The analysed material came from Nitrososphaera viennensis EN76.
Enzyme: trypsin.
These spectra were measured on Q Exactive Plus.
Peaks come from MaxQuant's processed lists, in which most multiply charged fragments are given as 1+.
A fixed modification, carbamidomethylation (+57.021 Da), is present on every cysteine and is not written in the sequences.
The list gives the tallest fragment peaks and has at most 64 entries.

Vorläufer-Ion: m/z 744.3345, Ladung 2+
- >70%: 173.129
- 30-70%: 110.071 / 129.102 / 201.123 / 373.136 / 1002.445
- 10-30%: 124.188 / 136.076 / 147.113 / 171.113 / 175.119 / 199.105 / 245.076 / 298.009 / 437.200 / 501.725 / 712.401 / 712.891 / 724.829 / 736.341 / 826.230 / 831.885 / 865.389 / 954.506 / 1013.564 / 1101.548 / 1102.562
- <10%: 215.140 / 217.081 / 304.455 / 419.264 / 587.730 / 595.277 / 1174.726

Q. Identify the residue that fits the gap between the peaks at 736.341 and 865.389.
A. The step is 129.048; glutamate (E) has residue mass 129.043 and matches it.

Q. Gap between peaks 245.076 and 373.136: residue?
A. Difference 128.060, in line with glutamine (Q) (residue mass 128.059).

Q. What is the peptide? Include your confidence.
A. {"DEQLHEAIDMMR": 0.99}

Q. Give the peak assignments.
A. 110.071 -> H immonium; 175.119 -> y1; 217.081 -> a2; 245.076 -> b2; 373.136 -> b3; 437.200 -> y3; 501.725 -> y8^2; 736.341 -> y6; 865.389 -> y7; 1002.445 -> y8

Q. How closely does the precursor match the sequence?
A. Theory gives m/z 744.3345; the error is then 0.0 ppm.